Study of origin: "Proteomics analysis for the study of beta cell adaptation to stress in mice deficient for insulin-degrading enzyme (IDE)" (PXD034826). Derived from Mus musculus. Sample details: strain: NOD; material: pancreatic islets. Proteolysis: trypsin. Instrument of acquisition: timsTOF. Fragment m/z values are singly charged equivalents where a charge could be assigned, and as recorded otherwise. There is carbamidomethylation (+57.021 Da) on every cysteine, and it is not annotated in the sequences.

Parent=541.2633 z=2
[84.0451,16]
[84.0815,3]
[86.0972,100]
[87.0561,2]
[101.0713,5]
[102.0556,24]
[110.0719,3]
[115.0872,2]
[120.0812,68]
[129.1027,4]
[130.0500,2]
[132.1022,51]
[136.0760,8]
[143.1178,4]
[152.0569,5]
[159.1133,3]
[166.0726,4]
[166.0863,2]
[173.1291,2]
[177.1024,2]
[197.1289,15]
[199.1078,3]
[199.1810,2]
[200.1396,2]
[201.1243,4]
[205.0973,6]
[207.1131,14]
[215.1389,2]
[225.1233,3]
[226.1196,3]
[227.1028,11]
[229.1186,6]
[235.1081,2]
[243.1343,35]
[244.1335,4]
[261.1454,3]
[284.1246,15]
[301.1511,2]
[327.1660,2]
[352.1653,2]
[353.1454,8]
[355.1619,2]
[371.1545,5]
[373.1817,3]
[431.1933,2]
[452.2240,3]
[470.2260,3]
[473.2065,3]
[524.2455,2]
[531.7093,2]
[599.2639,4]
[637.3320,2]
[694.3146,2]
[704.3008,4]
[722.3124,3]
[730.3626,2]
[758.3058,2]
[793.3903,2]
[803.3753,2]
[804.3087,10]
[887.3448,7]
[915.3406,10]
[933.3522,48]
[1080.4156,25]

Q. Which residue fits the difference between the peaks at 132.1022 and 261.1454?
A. A difference of 129.0432 is observed; it matches glutamate (E), residue mass 129.0426.

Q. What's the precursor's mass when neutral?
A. Take the m/z, subtract 1.00728, multiply what remains by 2, and you get 1080.512 Da.

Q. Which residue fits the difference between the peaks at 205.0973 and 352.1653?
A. Subtraction gives 147.0680, which matches the residue mass of phenylalanine (F) (147.0684).

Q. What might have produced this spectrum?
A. FGFPEGSVEL
Match confidence: 99%

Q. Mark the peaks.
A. 84.0451 -> immonium E-H2O, 86.0972 -> immonium L/I, 102.0556 -> immonium E, 120.0812 -> immonium F, 132.1022 -> y(1), 177.1024 -> a(2), 199.1078 -> internal-PE-CO, 201.1243 -> internal-VE-CO, 205.0973 -> b(2), 227.1028 -> internal-PE, 229.1186 -> internal-VE, 243.1343 -> y(2)-H2O, 261.1454 -> y(2), 284.1246 -> internal-PEG, 352.1653 -> b(3), 371.1545 -> internal-PEGS, 431.1933 -> internal-GFPE, 470.2260 -> internal-PEGSV, 599.2639 -> internal-PEGSVE, 704.3008 -> b(7)-H2O, 722.3124 -> b(7), 730.3626 -> y(7), 803.3753 -> b(8)-H2O